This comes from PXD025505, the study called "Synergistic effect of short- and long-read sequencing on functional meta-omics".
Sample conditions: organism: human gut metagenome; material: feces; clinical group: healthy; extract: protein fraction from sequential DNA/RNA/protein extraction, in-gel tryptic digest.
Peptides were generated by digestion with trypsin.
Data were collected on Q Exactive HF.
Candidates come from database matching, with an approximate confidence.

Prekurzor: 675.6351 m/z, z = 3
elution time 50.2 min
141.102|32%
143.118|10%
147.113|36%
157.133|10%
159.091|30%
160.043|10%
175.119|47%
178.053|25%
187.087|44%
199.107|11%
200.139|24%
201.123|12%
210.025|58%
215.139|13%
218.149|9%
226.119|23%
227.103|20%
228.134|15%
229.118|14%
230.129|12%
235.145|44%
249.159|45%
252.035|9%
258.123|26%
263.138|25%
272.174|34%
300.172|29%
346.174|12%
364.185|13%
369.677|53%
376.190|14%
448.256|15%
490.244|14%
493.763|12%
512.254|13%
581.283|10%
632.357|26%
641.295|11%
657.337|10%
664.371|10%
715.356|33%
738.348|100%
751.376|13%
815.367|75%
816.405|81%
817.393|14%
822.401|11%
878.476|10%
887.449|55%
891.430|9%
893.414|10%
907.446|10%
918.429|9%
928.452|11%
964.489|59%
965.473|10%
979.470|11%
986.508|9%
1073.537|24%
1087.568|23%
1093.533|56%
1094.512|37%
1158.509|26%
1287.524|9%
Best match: M[+15.9949]GIRPEDIDDEPEFM[+15.9949]AK, 0.99
Mods: oxidation on M1 and oxidation on M15
Formula: C85H133N21O32S2
Mass error: -1.6 ppm
Share of listed intensity explained: 28%
Observed mass: 2023.883 Da
Order taken from the database: M1-D7, F14-M15
Marked peaks: 147.113 -> y1+, 200.139 -> y2-H2O+, 201.123 -> y2-NH3+, 218.149 -> y2+, 229.118 -> b4-NH3++, 369.677 -> y6++, 448.256 -> y4-CH4SO+, 512.254 -> y4+, 641.295 -> y5+, 738.348 -> y6+, 751.376 -> b7-CH4SO+, 815.367 -> b7+, 928.452 -> b8+, 1094.512 -> b10-CH4SO+, 1158.509 -> b10+